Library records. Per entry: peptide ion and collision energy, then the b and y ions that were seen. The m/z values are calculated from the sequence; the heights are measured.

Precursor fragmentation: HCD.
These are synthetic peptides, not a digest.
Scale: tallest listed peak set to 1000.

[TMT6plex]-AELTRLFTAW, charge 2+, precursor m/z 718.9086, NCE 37
205.10;907 (y1)
276.13;512 (y2)
301.21;558 (b1)
377.18;140 (y3)
400.75;814 (b5++)
430.25;744 (b2)
530.82;349 (b7++)
543.33;512 (b3)
581.35;930 (b8++)
616.86;1000 (b9++)
644.38;256 (b4)
793.44;116 (y6)
894.48;163 (y7)
1007.57;349 (y8)
1136.61;302 (y9)

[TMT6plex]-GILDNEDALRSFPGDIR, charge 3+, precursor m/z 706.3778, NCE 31
175.12;40 (y1)
288.20;650 (y2)
400.28;20 (b2)
513.36;10 (b3)
557.30;20 (y5)
566.32;90 (y10++)
623.83;20 (y11++)
628.39;70 (b4)
663.86;20 (b10++)
745.37;60 (y13++)
780.91;30 (b12++)
791.40;20 (y7)
871.47;20 (b6)
915.47;1000 (b15++)
915.97;770 (y16++)
972.01;30 (b16++)
986.50;80 (b7)
1057.54;20 (b8)

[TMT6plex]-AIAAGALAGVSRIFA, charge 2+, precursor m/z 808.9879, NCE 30
237.12;110 (y2)
301.21;920 (b1)
350.21;40 (y3)
414.29;1000 (b2)
485.33;610 (b3)
506.31;40 (y4)
556.37;550 (b4)
593.34;110 (y5)
613.39;200 (b5)
634.39;680 (b12++)
684.42;390 (b6)
690.93;500 (b13++)
749.43;220 (y7)
764.46;660 (b14++)
797.51;340 (b7)
820.47;340 (y8)
868.55;310 (b8)
925.57;160 (b9)
933.55;190 (y9)
1004.59;130 (y10)
1024.64;120 (b10)
1061.61;420 (y11)
1132.65;460 (y12)
1203.68;700 (y13)
1316.77;420 (y14)

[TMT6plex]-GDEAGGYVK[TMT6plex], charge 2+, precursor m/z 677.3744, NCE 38
287.19;80 (b1)
376.28;1000 (y1)
402.22;590 (b2)
475.34;250 (y2)
531.26;440 (b3)
602.30;240 (b4)
638.41;80 (y3)
659.32;220 (b5)
695.43;130 (y4)
716.34;220 (b6)
752.45;250 (y5)
823.49;260 (y6)
879.40;370 (b7)
952.53;210 (y7)
978.47;300 (b8)
1067.56;40 (y8)

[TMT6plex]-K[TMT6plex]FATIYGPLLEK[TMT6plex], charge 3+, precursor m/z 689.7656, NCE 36
294.22;43 (b1++)
367.75;65 (b2++)
376.28;457 (y1)
403.27;261 (b3++)
414.77;174 (y5++)
443.28;22 (y6++)
453.79;1000 (b4++)
505.32;543 (y2)
510.34;761 (b5++)
587.43;65 (b1)
591.87;457 (b6++)
618.40;630 (y3)
620.38;717 (b7++)
668.91;65 (b8++)
725.45;217 (b9++)
731.49;196 (y4)
734.50;43 (b2)
781.99;65 (b10++)
805.53;65 (b3)
828.54;391 (y5)
846.51;43 (b11++)
885.56;587 (y6)
906.58;217 (b4)
1019.67;196 (b5)
1048.62;326 (y7)
1161.71;43 (y8)
1182.73;152 (b6)
1239.75;217 (b7)
1262.76;43 (y9)
1333.79;22 (y10)

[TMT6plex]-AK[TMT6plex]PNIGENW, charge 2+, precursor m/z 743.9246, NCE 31
205.10;60 (y1)
301.21;110 (b1)
319.14;120 (y2)
435.28;310 (b4++)
491.83;270 (b5++)
520.34;270 (b6++)
584.86;800 (b7++)
618.29;20 (y5)
641.88;1000 (b8++)
658.47;440 (b2)
829.38;200 (y7)
869.56;180 (b4)
982.64;100 (b5)
1039.67;120 (b6)
1168.71;180 (b7)
1186.64;100 (y8)
1282.75;60 (b8)